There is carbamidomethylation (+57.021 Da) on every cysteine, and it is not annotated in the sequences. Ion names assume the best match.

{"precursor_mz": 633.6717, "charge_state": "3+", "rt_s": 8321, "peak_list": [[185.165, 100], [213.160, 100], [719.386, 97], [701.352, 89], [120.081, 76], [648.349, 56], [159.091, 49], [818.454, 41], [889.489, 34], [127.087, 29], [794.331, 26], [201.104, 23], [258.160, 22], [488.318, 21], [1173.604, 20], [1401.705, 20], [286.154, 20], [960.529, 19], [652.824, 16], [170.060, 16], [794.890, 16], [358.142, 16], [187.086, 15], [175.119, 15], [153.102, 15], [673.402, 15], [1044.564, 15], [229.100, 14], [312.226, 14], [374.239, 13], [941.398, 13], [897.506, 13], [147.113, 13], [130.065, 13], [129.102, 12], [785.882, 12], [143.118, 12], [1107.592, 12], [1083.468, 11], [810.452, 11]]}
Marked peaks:
y_1 +K: 147.113
y_3 +NL: 374.239
y_5 +WL: 673.402
y_8 +FSH: 1044.564
y_9 +E: 1173.604
y_10^2 +M: 652.824
y_11 +P: 1401.705
y_11^2: 701.352
b_2 +VL: 213.160
b_3 +V: 312.226
y_1-H2O: 129.102
y_12-NH3^2: 785.882
a_2: 185.165
int. PM-CO: 201.104
int. PM: 229.100
int. VW-CO: 258.160
int. VW: 286.154
int. PME: 358.142
imm. F: 120.081
imm. W: 159.091
Candidate peptides:
* VLVWPMEFSHWLNLK (prob. 0.99)
Modified residues: none
Chemical formula: C93H135N21O20S
Error: +1.0 ppm
Explained intensity: 58%
Cleavages seen: 9 of 14
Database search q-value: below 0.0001
Protein match: UDP-glucuronosyltransferase (Ugt2b34, Q8K154)
Residues: 28-42
Organism: Mus musculus
Order taken from the database: V1-L2, F8-H10, W11-L12, N13-L14
Probable co-eluting peptide: YGQCWVFAAVACTVLR, 3+, precursor 634.31. Ions: y_1 175.119, y_4 488.318, y_5 648.349, y_6 719.386, b_6 794.331, y_7 818.454, y_8 889.489, b_7 941.398, y_9 960.529, b_9 1083.468, y_10 1107.592

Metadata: Sample source (organism): Mus musculus. Recorded for this sample: genotype: wild type; material: bladder; extract: integral membrane fraction (carbonate-extracted); time: adult. Digestion protease: trypsin.